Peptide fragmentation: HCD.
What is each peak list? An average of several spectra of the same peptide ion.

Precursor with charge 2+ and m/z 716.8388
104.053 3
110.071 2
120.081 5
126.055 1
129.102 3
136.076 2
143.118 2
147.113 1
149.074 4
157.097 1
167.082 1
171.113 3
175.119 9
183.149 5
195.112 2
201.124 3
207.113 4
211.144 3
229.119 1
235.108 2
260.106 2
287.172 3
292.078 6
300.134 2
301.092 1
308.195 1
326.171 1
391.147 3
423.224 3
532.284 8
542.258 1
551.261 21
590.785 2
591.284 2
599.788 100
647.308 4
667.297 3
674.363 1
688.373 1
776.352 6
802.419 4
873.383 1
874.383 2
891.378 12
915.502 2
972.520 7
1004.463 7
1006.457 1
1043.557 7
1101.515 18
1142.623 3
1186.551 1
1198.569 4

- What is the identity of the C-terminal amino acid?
  Arginine (R).

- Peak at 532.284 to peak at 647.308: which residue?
  A residue mass of 115.027, that of aspartate (D), matches the observed gap of 115.024.

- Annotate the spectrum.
  175.12 [y1] | 532.28 [y5] | 647.31 [y6] | 776.35 [y7] | 891.38 [y8] | 1004.46 [y9] | 1101.52 [y10] | 551.26 [y10++] | 1198.57 [y11] | 599.79 [y11++] | 235.11 [b2] | 542.26 [y10-H2O++] | 590.79 [y11-H2O++] | 207.11 [a2] | 183.15 [internal-PL-CO] | 195.11 [internal-PP] | 201.12 [internal-LD-CO] | 211.14 [internal-PL] | 229.12 [internal-LD] | 308.20 [internal-PPL] | 326.17 [internal-PLD] | 423.22 [internal-PPLD] | 667.30 [internal-PPLDED] | 120.08 [imm. F] | 591.28 [y11-H2O++ M+1]

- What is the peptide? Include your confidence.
  FSPPLDEDGNSVR
Estimated probability: 0.99
Close rivals: nothing close

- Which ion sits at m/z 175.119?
  The signal at m/z 175.119 is annotated y1: the last residue (R), charge 1+.